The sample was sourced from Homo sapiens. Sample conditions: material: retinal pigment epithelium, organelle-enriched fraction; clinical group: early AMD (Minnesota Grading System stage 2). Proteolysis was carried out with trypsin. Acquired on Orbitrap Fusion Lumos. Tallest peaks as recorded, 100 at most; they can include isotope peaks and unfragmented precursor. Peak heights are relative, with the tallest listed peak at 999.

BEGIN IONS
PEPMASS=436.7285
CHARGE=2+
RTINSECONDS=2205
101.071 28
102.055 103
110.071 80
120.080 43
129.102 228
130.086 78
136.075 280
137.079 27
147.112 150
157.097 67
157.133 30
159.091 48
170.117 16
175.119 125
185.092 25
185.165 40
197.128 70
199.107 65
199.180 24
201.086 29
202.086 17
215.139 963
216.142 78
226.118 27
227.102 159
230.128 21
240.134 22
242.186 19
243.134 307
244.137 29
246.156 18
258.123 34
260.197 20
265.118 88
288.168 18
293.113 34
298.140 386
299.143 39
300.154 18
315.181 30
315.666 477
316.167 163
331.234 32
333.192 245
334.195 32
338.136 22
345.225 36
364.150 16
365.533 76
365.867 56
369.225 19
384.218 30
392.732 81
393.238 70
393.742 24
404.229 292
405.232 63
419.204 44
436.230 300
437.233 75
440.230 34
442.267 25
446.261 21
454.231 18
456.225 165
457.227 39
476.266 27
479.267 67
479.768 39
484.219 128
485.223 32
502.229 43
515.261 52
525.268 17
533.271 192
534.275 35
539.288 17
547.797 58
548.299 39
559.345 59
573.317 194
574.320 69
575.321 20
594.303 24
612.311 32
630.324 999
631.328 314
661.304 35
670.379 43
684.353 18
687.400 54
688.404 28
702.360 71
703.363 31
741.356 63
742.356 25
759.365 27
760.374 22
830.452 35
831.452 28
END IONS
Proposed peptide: LEPEAWK 99%
Modified residues: none
Calculated mass: 871.4440 Da
Precursor error: -1.7 ppm
Peak assignments: {"147.112": "y1", "333.192": "y2", "404.229": "y3", "533.271": "y4", "630.324": "y5", "315.666": "y5 2+", "759.365": "y6", "243.134": "b2", "129.102": "y1-H2O", "130.086": "y1-NH3", "315.181": "y2-H2O", "515.261": "y4-H2O", "612.311": "y5-H2O", "741.356": "y6-H2O", "215.139": "a2", "199.107": "int. EP-CO", "201.086": "int. EA", "227.102": "int. EP", "230.128": "int. AW-CO", "258.123": "int. AW", "298.140": "int. PEA", "484.219": "int. PEAW", "102.055": "imm(E)", "159.091": "imm(W)", "216.142": "a2 isotope", "244.137": "b2 isotope", "299.143": "int. PEA isotope", "316.167": "y5 2+ isotope", "334.195": "y2 isotope", "405.232": "y3 isotope", "485.223": "int. PEAW isotope", "534.275": "y4 isotope", "631.328": "y5 isotope", "742.356": "y6-H2O isotope", "760.374": "y6 isotope"}
Probably co-isolated: SPQLDALK, 2+, precursor 436.25. Ions: b2 185.092, y2 260.197, y3 331.234, y4 446.261, y5 559.345, y6 687.400